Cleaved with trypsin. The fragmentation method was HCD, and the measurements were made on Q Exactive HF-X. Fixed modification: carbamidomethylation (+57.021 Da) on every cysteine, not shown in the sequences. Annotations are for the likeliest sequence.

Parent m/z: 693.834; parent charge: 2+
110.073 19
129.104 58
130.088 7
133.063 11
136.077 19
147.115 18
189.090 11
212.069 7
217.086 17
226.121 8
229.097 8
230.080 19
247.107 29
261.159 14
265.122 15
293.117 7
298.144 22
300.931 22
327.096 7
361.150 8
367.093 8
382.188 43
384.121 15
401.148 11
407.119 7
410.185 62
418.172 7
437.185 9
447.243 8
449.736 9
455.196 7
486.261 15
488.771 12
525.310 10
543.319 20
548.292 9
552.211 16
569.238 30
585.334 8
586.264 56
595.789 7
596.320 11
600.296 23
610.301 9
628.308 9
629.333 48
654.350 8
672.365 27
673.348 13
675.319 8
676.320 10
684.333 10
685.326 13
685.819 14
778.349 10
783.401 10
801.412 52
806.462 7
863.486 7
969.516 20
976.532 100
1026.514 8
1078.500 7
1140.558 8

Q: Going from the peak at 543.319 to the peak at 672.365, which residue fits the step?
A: Between the peaks lies a gap of 129.046, matching glutamate (E), for which the residue mass is 129.043.

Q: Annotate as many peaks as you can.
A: 133.063 (y1); 189.090 (a2); 217.086 (b2); 226.121 (int. PAG); 229.097 (y2-H2O); 230.080 (y2-NH3); 247.107 (y2); 298.144 (b3-H2O); 361.150 (y3); 401.148 (y4-NH3); 418.172 (y4); 449.736 (b8^2); 486.261 (int. KVEE); 525.310 (b5-H2O); 543.319 (b5); 569.238 (y6-NH3); 586.264 (y6); 654.350 (b6-H2O); 672.365 (b6); 685.326 (precursor-NH3^2); 783.401 (b7-H2O); 801.412 (b7); 1026.514 (b10); 1140.558 (b11)

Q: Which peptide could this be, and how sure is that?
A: DTVKVEEPAGNNN, probability 0.90

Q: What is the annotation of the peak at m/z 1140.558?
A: Ion b11 is the peak at m/z 1140.558: the first 11 residues (DTVKVEEPAGN), charge 1+.

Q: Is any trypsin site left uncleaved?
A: Missed cleavages: 1; C-terminal to K4.

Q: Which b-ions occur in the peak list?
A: b2, b5, b6, b7, b8, b10 and b11.